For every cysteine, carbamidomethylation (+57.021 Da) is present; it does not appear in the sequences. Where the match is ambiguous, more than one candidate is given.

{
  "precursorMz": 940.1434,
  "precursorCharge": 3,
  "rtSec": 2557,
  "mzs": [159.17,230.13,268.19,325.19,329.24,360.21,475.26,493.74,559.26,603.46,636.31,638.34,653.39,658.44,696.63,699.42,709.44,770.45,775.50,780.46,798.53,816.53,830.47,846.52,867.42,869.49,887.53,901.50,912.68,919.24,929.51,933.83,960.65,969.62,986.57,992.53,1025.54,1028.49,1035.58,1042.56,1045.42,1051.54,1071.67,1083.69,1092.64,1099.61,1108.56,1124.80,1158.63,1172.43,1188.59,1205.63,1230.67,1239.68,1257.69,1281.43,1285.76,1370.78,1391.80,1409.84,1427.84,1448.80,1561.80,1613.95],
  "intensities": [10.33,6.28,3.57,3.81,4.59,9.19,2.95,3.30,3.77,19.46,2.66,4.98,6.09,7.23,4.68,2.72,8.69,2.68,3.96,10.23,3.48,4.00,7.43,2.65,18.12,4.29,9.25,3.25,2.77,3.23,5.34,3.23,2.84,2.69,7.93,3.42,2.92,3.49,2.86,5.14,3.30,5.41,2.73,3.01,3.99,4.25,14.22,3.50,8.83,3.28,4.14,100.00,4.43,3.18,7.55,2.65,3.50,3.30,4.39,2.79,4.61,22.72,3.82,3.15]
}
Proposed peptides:
* TQVPNIYAVGDVIGWPGLASAAYDQGR	0.99
Chemical formula: C127H192N34O39
Precursor error: -0.1 ppm
Explained intensity: 73%
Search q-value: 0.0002
Neutral mass: 2817.408 Da
Order not shown by the fragments: T1-Q2, P4-I6, G10-D11, L18-A19, Q25-R27
Annotated peaks:
1205.63 → y12
1448.80 → y14
603.46 → y12++
867.42 → y8
1108.56 → y11
159.17 → immonium W
780.46 → y7
887.53 → b8
360.21 → y3
1158.63 → b11
709.44 → y6
986.57 → b9
1257.69 → b12
230.13 → b2
653.39 → b6
1051.54 → y10
638.34 → y5
1427.84 → b14
329.24 → b3
1391.80 → y13
869.49 → b8-H2O
816.53 → b7
1561.80 → y15
1370.78 → b13
1239.68 → b12-H2O
1613.95 → b15
1083.69 → y21++
475.26 → y4
1025.54 → b10-H2O
1409.84 → b14-H2O
969.62 → b9-NH3
636.31 → b6-NH3

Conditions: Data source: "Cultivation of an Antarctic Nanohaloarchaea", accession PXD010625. Recorded for this sample: run type: fraction series; organism: Candidatus Nanohaloarchaeum antarcticus with Halorubrum lacusprofundi (enrichment co-culture); material: cells (whole cell protein extract); extract: SDS-PAGE gel slice, in-gel trypsin digest; fraction: gel slice 52-95 kDa. The proteins underwent trypsin digestion. Mass spectrometer: Orbitrap Fusion Lumos. Fragment masses are of low resolution, good to about 0.5 m/z.